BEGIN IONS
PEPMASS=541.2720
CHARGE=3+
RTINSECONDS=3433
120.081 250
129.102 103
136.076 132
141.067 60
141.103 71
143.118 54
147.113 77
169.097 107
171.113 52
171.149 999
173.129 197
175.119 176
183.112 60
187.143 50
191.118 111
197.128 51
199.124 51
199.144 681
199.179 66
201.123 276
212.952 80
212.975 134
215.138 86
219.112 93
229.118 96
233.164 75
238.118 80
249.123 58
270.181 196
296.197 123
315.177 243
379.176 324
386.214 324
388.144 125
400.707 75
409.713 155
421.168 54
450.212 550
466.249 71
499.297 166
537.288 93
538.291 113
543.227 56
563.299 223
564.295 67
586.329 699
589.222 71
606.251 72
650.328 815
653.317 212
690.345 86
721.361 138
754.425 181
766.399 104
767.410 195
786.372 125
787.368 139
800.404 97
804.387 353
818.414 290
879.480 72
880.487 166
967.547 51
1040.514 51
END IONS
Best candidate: VVAFTGDNPASLAGM[+15.9949]R, 99%
PTMs: oxidation on M15
Theoretical neutral mass: 1620.7930 Da
Precursor mass error: +0.7 ppm
Backbone bonds with an ion: 10 of 15
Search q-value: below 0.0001
Protein's organism: Bos taurus
Residues whose order the peaks leave open: F4-D7, G14-M15
Fragment assignments:
y1	175.119
y3	379.176
y4	450.212
y5	563.299
y6	650.328
y7	721.361
y8	818.414
y8^2	409.713
b2	199.144
b3	270.181
b7	690.345
b8	804.387
y3-CH4SO	315.177
y4-CH4SO	386.214
y5-CH4SO	499.297
y6-CH4SO	586.329
y8-CH4SO	754.425
y8-H2O	800.404
y8-H2O^2	400.707
y11-CH4SO	1040.514
b8-H2O	786.372
b8-NH3	787.368
a2	171.149
PA-CO internal	141.103
VA-CO internal	143.118
PA internal	169.097
VA internal	171.113
SL-CO internal	173.129
SL-H2O internal	183.112
AF-CO internal	191.118
SL internal	201.123
AF internal	219.112
FT internal	249.123
TGDN internal	388.144
imm(F)	120.081

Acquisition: The sample originates from Bos taurus. Recorded for this sample: strain: German Holstein; material: kidney cortex and medulla; medium: total mixed ration, 15% crude protein. Protease: trypsin. Tandem mass spectra were obtained on Q Exactive HF.